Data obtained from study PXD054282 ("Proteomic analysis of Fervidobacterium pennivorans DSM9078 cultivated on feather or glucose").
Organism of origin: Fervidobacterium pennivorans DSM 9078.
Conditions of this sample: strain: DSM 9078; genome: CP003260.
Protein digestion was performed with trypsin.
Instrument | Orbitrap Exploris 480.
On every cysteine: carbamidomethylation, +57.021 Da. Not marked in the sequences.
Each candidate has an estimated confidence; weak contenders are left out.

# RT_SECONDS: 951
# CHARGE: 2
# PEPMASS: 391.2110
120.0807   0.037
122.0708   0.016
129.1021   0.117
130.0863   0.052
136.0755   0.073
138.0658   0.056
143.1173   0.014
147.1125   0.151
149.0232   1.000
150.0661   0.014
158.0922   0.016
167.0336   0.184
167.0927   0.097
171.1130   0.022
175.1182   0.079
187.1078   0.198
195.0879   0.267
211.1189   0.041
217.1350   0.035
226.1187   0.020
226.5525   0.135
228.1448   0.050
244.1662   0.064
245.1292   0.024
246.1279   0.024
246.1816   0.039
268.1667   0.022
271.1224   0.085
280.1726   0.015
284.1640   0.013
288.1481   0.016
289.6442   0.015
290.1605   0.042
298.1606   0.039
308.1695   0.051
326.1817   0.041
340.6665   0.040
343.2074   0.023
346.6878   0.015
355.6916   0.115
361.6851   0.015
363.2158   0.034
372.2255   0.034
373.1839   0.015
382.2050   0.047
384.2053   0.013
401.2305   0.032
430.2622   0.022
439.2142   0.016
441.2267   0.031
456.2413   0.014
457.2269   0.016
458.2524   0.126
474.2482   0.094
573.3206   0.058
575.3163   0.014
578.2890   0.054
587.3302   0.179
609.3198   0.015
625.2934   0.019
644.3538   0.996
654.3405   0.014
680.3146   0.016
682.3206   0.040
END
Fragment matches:
187.1078 y2 +PA
343.2074 y3 +R
474.2482 y4 +M
587.3302 y5 +I
644.3538 y6 +G
195.0879 b2 +HG
308.1695 b3 +I
439.2142 b4 +M
298.1606 b5(2+) +R
346.6878 b6(2+) +P
326.1817 y3-NH3
456.2413 y4-H2O
457.2269 y4-NH3
290.1605 b3-H2O
578.2890 b5-NH3
289.6442 b5-NH3(2+)
167.0927 a2
280.1726 a3
382.2050 precursor-H2O(2+)
143.1173 GI-CO internal
171.1130 GI internal
288.1481 MR internal
401.2305 IMR internal
458.2524 GIMR internal
Assignment: HGIMRPA
Probability: 0.99
Elemental formula: C33H56N12O8S; Matched intensity: 46%; Bond coverage: 6 of 6; Protein: Aspartate carbamoyltransferase (Ferpe_0278, H9UA76); Location: 134-140; Taxon: Fervidobacterium pennivorans; Precursor neutral mass: 780.407 Da; Peptide ends: one end was not made by the enzyme